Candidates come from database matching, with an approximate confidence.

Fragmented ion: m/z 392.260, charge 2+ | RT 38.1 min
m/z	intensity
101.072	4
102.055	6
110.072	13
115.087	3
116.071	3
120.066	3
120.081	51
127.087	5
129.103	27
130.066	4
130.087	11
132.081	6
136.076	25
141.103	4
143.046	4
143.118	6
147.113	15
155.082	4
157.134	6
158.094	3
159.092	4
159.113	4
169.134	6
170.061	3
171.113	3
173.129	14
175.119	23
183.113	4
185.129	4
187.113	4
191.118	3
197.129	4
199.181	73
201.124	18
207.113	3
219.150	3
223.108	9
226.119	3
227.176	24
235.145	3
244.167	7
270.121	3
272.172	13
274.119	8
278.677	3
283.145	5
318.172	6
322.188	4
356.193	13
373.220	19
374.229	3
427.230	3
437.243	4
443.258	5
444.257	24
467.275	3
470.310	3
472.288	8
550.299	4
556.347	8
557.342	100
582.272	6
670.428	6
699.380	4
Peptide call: LILAPTR
Match confidence: almost certain
Formula: C36H66N10O9
Share of listed intensity explained: 44%
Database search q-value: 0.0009
Peptide ends: one end was not made by the enzyme
Assigned peaks: internal LA-CO (157.134), y1-NH3 (158.094), y1 (175.119), internal LA (185.129), a2 (199.181), b2 (227.176), y3-NH3 (356.193), y3 (373.220), y4-NH3 (427.230), y4 (444.257), y5 (557.342), y6 (670.428)

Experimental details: Cleaved with trypsin. Tandem mass spectra were obtained on Q Exactive by means of HCD fragmentation.